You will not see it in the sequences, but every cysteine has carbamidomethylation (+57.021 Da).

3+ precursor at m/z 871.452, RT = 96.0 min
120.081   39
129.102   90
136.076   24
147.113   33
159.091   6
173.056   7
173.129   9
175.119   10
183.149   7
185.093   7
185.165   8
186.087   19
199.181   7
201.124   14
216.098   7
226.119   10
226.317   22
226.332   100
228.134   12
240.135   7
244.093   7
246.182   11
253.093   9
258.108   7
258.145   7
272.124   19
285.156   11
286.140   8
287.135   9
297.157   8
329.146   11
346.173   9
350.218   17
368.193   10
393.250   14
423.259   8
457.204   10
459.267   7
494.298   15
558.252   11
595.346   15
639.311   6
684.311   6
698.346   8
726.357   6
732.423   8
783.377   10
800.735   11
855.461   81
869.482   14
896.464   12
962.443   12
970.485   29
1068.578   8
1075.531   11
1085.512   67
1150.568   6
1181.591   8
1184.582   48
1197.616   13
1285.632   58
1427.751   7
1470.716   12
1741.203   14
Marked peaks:
120.081 F immonium
129.102 y1-H2O+
136.076 Y immonium
147.113 y1+
423.259 y3+
962.443 b9+
1068.578 y8+
1075.531 b10+
1197.616 y9+
1285.632 b12-NH3+
Best candidate: GFLKDCPSGILNLEEFQQLYIK 0.90
Modified residues: only the fixed ones | Formula: C120H186N28O35S | Monoisotopic mass: 2611.3356 Da | Intensity explained: 26% | Measured neutral mass: 2611.334 Da
Likely also present: VIHDNFGIVEGLM(ox)TTVHAITATQK (3+, m/z 871.12): b3+ 350.218, b6+ 726.357, y7+ 732.423, b7+ 783.377, y8+ 869.482, b8+ 896.464, b11+ 1181.591

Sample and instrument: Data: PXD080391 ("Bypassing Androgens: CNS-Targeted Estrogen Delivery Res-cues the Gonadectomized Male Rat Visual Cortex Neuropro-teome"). The sample under study is from Rattus norvegicus. Conditions of this sample: strain: Brown Norway; material: visual cortex; treatment: orchiectomy. Digestion of the proteins employed trypsin. Mass spectrometer: Orbitrap Exploris 480.